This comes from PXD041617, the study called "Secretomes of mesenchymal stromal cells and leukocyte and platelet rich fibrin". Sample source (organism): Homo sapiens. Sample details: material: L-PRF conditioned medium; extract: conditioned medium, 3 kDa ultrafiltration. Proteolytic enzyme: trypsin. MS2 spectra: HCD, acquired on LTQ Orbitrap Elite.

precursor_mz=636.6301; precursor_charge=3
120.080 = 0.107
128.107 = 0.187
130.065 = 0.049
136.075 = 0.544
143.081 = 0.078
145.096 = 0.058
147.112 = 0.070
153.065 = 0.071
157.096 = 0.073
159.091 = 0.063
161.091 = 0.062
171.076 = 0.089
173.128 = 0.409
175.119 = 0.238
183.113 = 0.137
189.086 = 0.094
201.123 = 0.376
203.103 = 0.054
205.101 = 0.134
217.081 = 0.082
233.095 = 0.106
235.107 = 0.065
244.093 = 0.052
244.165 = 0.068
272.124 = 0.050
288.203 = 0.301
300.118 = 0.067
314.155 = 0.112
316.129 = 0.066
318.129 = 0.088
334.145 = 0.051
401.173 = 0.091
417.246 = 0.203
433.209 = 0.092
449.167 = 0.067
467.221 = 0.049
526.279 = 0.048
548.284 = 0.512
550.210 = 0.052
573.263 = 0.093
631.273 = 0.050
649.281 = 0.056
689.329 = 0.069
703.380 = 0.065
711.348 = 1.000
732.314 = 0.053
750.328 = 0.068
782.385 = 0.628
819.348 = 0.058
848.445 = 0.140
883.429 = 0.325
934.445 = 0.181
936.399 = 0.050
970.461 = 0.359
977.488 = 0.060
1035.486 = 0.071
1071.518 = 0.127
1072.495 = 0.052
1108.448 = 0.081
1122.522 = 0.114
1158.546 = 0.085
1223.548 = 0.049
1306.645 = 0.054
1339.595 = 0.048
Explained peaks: {"y1 +R": 175.119, "y2 +L": 288.203, "y3 +E": 417.246, "y4 +M": 548.284, "y5 +Y": 711.348, "y6 +A": 782.385, "y7 +T": 883.429, "y8 +S": 970.461, "y9 +T": 1071.518, "y10 +S": 1158.546, "b2 +VT": 201.123, "b4 +MT": 433.209, "b6 +TD": 649.281, "b7 +T": 750.328, "b2-18": 183.113, "b3-18": 314.155, "b6-18": 631.273, "b7-18": 732.314, "b8-18": 819.348, "a2": 173.128, "int TS-28": 161.091, "int TS-18": 171.076, "int TS": 189.086, "int TT": 203.103, "int TM-28": 205.101, "int TD": 217.081, "int TM": 233.095, "int AY": 235.107, "int TTD-18": 300.118, "int TMT-18": 316.129, "int TTD": 318.129, "int TMT": 334.145, "int MTTD": 449.167, "immonium Y": 136.075}
Top hit: VTMTTDTSTSTAYMELR, probability 0.99
PTMs: none
Formula: C78H130N20O31S2
Calculated mass: 1906.8652 Da
Mass error: +1.7 ppm
Share of listed intensity explained: 75%
Bond coverage: 13 of 16
From protein: Immunoglobulin heavy variable 1-18 (IGHV1-18, A0A0C4DH31)
Protein positions: 87-103
Taxon: Homo sapiens
Precursor neutral mass: 1906.868 Da
Residues whose order the peaks leave open: V1-T2, M3-T4, T5-D6